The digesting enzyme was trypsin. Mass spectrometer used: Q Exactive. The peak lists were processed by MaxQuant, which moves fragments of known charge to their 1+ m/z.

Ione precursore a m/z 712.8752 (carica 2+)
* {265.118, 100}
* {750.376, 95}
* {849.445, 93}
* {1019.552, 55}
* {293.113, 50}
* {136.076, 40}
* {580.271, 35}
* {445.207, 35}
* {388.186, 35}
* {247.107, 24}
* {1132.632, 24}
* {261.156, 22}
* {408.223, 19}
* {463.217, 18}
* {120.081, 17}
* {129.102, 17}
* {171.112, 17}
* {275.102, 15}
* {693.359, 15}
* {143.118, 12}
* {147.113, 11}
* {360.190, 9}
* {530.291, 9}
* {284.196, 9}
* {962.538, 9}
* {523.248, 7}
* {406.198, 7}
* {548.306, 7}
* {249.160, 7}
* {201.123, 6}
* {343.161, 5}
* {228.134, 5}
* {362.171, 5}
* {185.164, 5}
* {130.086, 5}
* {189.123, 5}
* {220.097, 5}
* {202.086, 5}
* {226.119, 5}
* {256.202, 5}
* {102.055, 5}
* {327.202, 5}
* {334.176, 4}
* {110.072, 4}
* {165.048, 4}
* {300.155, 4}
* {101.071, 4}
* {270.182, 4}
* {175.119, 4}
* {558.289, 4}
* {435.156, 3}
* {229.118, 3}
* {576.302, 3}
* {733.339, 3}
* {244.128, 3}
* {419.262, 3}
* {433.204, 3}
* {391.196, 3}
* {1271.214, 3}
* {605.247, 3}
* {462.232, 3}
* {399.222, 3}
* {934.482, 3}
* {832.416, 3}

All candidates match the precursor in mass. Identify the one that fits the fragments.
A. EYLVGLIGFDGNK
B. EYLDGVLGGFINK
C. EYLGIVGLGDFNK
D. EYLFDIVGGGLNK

C
A count of matched b and y ions gives 9 for A, 6 for B, 15 for C and 6 for D.

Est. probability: 99%
Peaks accounted for:
a(1)+ 102.055
imm F 120.081
y(1)-H2O+ 129.102
y(1)-NH3+ 130.086
imm Y 136.076
internal-LG-CO 143.118
y(1)+ 147.113
internal-LG 171.112
internal-GLG 228.134
y(2)-NH3+ 244.128
y(2)+ 261.156
a(2)+ 265.118
internal-GIV 270.182
b(2)-H2O+ 275.102
internal-LGI 284.196
b(2)+ 293.113
internal-GIVG 327.202
internal-YLG 334.176
internal-GLGD 343.161
b(3)-H2O+ 388.186
y(3)-NH3+ 391.196
b(3)+ 406.198
y(3)+ 408.223
internal-LGDF 433.204
b(4)-H2O+ 445.207
b(4)+ 463.217
y(4)+ 523.248
a(5)+ 548.306
b(5)-H2O+ 558.289
b(5)+ 576.302
y(5)+ 580.271
y(6)+ 693.359
y(7)+ 750.376
y(8)-NH3+ 832.416
y(8)+ 849.445
y(9)+ 962.538
y(10)+ 1019.552
y(11)+ 1132.632